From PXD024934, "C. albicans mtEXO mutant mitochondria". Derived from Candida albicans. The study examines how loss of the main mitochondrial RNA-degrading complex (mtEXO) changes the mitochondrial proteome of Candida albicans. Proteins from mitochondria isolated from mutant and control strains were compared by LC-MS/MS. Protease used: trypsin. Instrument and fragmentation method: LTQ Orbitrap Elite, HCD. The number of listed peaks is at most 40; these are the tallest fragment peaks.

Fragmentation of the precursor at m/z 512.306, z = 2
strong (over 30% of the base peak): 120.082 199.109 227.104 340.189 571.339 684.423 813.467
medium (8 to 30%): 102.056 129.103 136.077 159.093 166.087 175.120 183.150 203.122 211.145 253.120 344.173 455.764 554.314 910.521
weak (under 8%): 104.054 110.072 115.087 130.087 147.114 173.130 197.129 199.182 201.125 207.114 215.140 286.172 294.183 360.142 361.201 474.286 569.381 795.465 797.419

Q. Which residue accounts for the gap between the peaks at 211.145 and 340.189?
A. Taking the difference yields 129.044, in agreement with glutamate (E), residue mass 129.043.

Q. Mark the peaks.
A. 102.056 (immonium E), 159.093 (immonium W), 175.120 (y1+), 183.150 (a2+), 199.109 (internal-PE-CO), 211.145 (b2+), 227.104 (internal-PE), 286.172 (y4++), 340.189 (b3+), 344.173 (y2-NH3+), 361.201 (y2+), 455.764 (y7++), 474.286 (y3+), 554.314 (y4-NH3+), 571.339 (y4+), 684.423 (y5+), 813.467 (y6+), 910.521 (y7+)

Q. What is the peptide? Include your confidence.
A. LPELPLWR
Chance of being right: 0.99
Could also be: none close

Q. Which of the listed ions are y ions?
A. y1, y2, y3, y4, y5, y6 and y7.

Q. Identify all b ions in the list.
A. b2 and b3.